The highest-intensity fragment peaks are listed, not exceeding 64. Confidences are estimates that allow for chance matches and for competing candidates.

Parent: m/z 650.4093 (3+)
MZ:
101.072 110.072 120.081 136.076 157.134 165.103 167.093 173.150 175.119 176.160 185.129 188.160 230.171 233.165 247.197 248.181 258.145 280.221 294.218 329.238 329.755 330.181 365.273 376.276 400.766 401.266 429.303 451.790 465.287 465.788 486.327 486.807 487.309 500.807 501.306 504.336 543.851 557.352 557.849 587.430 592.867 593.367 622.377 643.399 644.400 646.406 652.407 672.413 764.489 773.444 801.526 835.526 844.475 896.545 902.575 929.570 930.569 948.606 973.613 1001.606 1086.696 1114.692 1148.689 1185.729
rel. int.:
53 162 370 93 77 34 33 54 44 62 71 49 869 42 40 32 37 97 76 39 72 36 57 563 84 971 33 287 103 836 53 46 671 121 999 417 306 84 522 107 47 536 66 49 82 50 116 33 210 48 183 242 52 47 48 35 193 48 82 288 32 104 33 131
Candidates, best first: {"[TMT6plex]-K[TMT6plex]VDEAIALFQK[TMT6plex]": "99%"}
Elemental formula: C82[13C]12H156N17[15N]3O23
Theoretical neutral mass: 1948.1966 Da
Precursor mass error: +4.9 ppm
Matched intensity: 77%
Bonds covered: 8 of 10
Observed mass: 1948.206 Da
Peaks accounted for:
501.306 b5^2
401.266 b3^2
230.171 tag ion
465.788 b4^2
487.309 y2-NH3
376.276 y1
593.367 b7^2
557.849 b6^2
504.336 y2
120.081 imm. F
1001.606 b5
835.526 y5
764.489 y4
930.569 b4
801.526 b3
1185.729 b7
587.430 b1
1114.692 b6
973.613 a5
644.400 p-H2O^3
157.134 AI-CO internal
294.218 b1^2
185.129 AI internal
486.327 y2-H2O
101.072 imm. Q
902.575 a4
948.606 y6
1148.689 y8
1086.696 a6

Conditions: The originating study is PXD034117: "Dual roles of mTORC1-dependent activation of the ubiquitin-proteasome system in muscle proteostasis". Source organism: Mus musculus. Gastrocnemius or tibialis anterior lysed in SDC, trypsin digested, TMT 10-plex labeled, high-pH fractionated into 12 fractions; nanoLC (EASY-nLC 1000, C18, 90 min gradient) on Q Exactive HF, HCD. Sample conditions: material: skeletal muscle. Peptides were produced with trypsin as the protease. Measured on Q Exactive HF.